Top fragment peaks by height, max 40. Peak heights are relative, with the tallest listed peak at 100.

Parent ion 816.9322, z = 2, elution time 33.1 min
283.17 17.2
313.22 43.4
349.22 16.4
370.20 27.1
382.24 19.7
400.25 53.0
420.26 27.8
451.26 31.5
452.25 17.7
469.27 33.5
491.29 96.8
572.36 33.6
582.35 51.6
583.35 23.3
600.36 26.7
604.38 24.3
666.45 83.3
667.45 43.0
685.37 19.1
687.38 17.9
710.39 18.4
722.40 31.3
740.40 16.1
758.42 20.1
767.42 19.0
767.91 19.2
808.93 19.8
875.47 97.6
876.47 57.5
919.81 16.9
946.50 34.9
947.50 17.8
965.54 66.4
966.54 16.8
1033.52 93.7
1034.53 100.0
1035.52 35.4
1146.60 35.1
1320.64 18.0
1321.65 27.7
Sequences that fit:
1) VNVSSISAGDVIAAAKM (confidence 0.99)
Modifications: none
Chemical formula: C69H121N19O24S
Monoisotopic mass: 1631.8553 Da
Precursor error: -3.3 ppm
Intensity explained: 61%
Cleavages seen: 12 of 16
Precursor neutral mass: 1631.850 Da
Peptide ends: one end was not made by the enzyme
Residues whose order the peaks leave open: G9-V11, A15-M17
Ions assigned:
283.17 17.2 none
313.22 43.4 b3
349.22 16.4 y3
370.20 27.1 none
382.24 19.7 b4-H2O
400.25 53.0 b4
420.26 27.8 y4
451.26 31.5 none
452.25 17.7 none
469.27 33.5 b5-H2O
491.29 96.8 y5
572.36 33.6 a6
582.35 51.6 b6-H2O
583.35 23.3 none
600.36 26.7 b6
604.38 24.3 y6
666.45 83.3 none
667.45 43.0 none
685.37 19.1 y7-H2O
687.38 17.9 b7
710.39 18.4 y15^2
722.40 31.3 none
740.40 16.1 b8-H2O
758.42 20.1 b8
767.42 19.0 y16^2
767.91 19.2 none
808.93 19.8 none
875.47 97.6 y9
876.47 57.5 y9 iso1
919.81 16.9 none
946.50 34.9 y10
947.50 17.8 y10 iso1
965.54 66.4 none
966.54 16.8 none
1033.52 93.7 y11
1034.53 100.0 none
1035.52 35.4 none
1146.60 35.1 y12
1320.64 18.0 y14
1321.65 27.7 none

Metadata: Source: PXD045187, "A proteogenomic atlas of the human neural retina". Sample source (organism): Homo sapiens. Experimental condition: material: neural retina; clinical group: healthy (no visual impairment). Proteins were proteolysed with chymotrypsin. Run on timsTOF Pro 2. Expect fragment mass errors of up to 0.5 m/z.